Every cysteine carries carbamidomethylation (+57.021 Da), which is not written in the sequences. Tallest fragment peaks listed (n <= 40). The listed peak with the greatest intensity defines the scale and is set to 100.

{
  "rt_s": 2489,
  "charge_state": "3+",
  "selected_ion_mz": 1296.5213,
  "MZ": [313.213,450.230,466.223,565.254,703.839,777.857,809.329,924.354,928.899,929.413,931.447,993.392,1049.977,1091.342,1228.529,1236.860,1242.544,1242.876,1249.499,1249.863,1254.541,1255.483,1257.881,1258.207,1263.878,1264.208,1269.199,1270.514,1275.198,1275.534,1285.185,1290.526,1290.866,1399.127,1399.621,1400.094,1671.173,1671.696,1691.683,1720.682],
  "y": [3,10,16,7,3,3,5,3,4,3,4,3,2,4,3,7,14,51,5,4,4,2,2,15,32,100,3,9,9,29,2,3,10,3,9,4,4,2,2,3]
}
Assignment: RREPGGYDSSSTLM(ox)SSELETTSFFDS(ph)DEDDSTSR - 0.90
Precursor error: -5.6 ppm
Matched intensity: 65%
Bond coverage: 10 of 33
Source protein: Segment polarity protein dishevelled homolog DVL-3 (DVL3, Q92997)
Residues: 167-200
Peak annotations:
mz,ion
313.213,b2
450.230,y4
466.223,b8(2+)
565.254,y5
703.839,b13(2+)
809.329,y7
924.354,y8
928.899,b17(2+)
931.447,b8
993.392,y9-98
1049.977,b19(2+)
1091.342,y9
1255.483,y11-98
1263.878,p-98(3+)
1264.208,p-98(3+) 13C
1275.198,p-64(3+)
1275.534,p-64(3+) 13C
1290.526,p-18(3+)
1290.866,p-17(3+)
1399.127,b25(2+)
1399.621,b25(2+) 13C
1691.683,y15-98

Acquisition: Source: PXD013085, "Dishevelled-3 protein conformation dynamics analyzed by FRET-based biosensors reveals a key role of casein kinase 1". The sample analysed here came from Homo sapiens. FLAG-DVL3 immunoprecipitation from HEK293, SDS-PAGE band excision, trypsin then chymotrypsin digestion; 1/10 analysed directly, rest TiO2 phosphopeptide-enriched; nanoLC C18 65 min gradient, Orbitrap Elite or Fusion Lumos, DDA HCD. Conditions of this sample: strain: HEK293; material: immunoprecipitated FLAG-DVL3 gel band from cells; genotype: FLAG-DVL3 overexpression; extract: TiO2 phosphopeptide enrichment; method: nanoLC-MS/MS DDA HCD, 65 min gradient. The digesting enzyme was trypsin. The spectra were recorded with HCD fragmentation.